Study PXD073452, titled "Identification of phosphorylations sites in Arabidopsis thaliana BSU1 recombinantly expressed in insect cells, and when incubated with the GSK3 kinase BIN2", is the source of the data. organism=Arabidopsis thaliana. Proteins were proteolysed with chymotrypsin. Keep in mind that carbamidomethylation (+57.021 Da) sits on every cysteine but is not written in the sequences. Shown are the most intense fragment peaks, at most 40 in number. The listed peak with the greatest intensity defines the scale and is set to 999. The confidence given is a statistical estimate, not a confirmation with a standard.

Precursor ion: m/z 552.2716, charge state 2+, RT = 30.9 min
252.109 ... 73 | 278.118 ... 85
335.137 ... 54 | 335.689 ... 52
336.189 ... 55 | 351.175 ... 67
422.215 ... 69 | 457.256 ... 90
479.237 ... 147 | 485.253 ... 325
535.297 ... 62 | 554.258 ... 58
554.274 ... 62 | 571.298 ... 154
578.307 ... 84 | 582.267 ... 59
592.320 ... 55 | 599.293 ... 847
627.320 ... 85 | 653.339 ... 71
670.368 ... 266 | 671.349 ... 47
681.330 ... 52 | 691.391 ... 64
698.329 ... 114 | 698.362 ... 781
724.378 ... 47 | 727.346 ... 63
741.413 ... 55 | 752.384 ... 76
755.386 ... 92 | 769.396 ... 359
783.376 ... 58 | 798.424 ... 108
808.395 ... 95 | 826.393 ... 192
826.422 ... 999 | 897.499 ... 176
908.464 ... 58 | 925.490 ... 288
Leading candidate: AYIHNVAGVC
Estimated probability: 0.99
Modifications: only the fixed ones; Mass error: +5.1 ppm; Share of listed intensity explained: 75%; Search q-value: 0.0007; Measured neutral mass: 1102.529 Da; Stretches of unproven order: A1-H4
Matched peaks:
ion	m/z
int HN	252.11
y2	278.12
y3	335.14
int HNV	351.18
int HNVA	422.22
a4	457.26
b4	485.25
a5	571.30
b5-17	582.27
b5	599.29
a6	670.37
b6-17	681.33
b6	698.36
b7	769.40
a8	798.42
b8	826.42
a9	897.50
b9-17	908.46
b9	925.49